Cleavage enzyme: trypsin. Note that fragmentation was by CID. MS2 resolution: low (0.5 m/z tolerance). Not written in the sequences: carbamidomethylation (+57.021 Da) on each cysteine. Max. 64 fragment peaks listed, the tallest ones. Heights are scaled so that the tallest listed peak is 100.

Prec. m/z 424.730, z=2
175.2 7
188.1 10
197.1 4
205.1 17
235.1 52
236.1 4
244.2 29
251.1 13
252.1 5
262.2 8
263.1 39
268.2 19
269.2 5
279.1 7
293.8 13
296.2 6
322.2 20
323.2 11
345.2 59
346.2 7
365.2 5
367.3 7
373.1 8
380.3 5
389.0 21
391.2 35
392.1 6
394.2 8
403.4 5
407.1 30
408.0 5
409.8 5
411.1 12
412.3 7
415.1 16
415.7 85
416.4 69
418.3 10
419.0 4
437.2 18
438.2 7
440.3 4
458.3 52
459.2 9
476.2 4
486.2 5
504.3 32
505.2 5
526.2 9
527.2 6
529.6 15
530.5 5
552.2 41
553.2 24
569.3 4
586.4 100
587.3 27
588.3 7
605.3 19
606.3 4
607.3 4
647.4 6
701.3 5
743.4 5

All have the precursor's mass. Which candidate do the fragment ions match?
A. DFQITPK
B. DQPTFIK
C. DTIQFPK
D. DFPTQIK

Candidate A.

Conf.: high
Explained peaks:
* 244.2 = y2
* 345.2 = y3
* 458.3 = y4
* 586.4 = y5
* 293.8 = y5^2
* 367.3 = y6^2
* 263.1 = b2
* 391.2 = b3
* 504.3 = b4
* 605.3 = b5
* 440.3 = y4-H2O
* 569.3 = y5-NH3
* 373.1 = b3-H2O
* 486.2 = b4-H2O
* 235.1 = a2
* 476.2 = a4
* 415.7 = parent-H2O^2
* 392.1 = b3+i
* 459.2 = y4+i
* 505.2 = b4+i
* 606.3 = b5+i